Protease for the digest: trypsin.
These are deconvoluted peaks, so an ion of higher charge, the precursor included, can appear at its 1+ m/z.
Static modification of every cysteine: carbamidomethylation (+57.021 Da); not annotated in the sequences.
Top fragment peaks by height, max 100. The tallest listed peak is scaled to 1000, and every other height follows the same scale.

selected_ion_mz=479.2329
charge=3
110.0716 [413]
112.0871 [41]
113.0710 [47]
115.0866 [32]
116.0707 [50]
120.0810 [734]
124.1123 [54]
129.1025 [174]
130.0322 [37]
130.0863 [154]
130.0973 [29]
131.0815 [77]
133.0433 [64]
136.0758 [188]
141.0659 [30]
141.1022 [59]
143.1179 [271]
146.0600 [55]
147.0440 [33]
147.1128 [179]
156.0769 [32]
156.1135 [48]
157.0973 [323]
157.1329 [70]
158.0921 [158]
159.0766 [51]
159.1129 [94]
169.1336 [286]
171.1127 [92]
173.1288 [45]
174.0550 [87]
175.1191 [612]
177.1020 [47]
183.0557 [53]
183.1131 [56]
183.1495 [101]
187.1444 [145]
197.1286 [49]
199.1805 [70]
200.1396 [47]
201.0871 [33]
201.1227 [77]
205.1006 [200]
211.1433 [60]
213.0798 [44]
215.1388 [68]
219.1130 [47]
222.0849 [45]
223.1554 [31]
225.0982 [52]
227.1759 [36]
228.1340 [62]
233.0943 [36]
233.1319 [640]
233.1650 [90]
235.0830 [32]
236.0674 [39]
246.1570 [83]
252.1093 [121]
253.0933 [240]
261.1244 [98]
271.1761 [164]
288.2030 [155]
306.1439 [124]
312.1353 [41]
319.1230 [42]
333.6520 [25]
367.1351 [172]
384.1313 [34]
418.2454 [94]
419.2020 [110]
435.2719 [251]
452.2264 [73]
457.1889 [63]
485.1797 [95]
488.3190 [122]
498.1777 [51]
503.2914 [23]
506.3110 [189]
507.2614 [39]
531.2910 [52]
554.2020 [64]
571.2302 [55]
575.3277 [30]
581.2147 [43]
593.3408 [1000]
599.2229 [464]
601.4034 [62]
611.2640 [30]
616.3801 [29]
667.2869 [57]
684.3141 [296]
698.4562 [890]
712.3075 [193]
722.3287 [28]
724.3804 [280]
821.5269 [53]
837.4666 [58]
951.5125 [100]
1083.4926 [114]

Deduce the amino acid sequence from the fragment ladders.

With a charge of 3+, the precursor at m/z 479.2329 amounts to 1434.677 Da as a neutral molecule.

The y series goes from the C-terminus, and its starting value is water plus a proton (19.018):
y1 175.1191: +156.1013 = R
y2 288.2030: +113.0839 = L/I
y3 435.2719: +147.0689 = F
y4 506.3110: +71.0391 = A
y5 593.3408: +87.0298 = S
y6 724.3804: +131.0396 = M
y7 837.4666: +113.0862 = L/I
y8 951.5125: +114.0459 = N
Step from the final y ion to the whole peptide (MH+): 484.17 = a gap (residues unknown)

Starting from a proton (1.007), the b series reads from the N-terminus:
b2 233.0943: +232.0870 = a gap that fits M + T (order open)
b4 485.1797: +252.0854 = a gap that fits D + H (order open)
b5 599.2229: +114.0432 = N
b6 712.3075: +113.0846 = L/I

Partial sequence: (232.0870 Da)(252.0854 Da)NLMSAFLR. L = Leu or Ile.

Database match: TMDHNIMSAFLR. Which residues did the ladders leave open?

232.0870 = TM (calculated 232.088)
252.0854 = DH (calculated 252.086)
Whole peptide: calculated 1434.675 Da, measured 1434.677.

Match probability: 0.99
Assignments: y1 175.1191, y2 288.2030, y3 435.2719, y4 506.3110, y5 593.3408, y6 724.3804, y7 837.4666, y8 951.5125, b2 233.0943, b4 485.1797, b5 599.2229, b6 712.3075, y1-NH3 158.0921, y2-NH3 271.1761, y3-NH3 418.2454, y5-H2O 575.3277, b5-H2O 581.2147, a2 205.1006, a4 457.1889, a5 571.2302, a6 684.3141, internal SA-CO 131.0815, internal SA-H2O 141.0659, internal SA 159.0766, internal NI-CO 200.1396, internal AF 219.1130, internal DH-CO 225.0982, internal NI 228.1340, internal HN 252.1093, internal DH 253.0933, internal SAF 306.1439, internal DHN 367.1351, internal MDH 384.1313, internal MDHN 498.1777, imm H 110.0716, imm R-NH3 112.0871, imm F 120.0810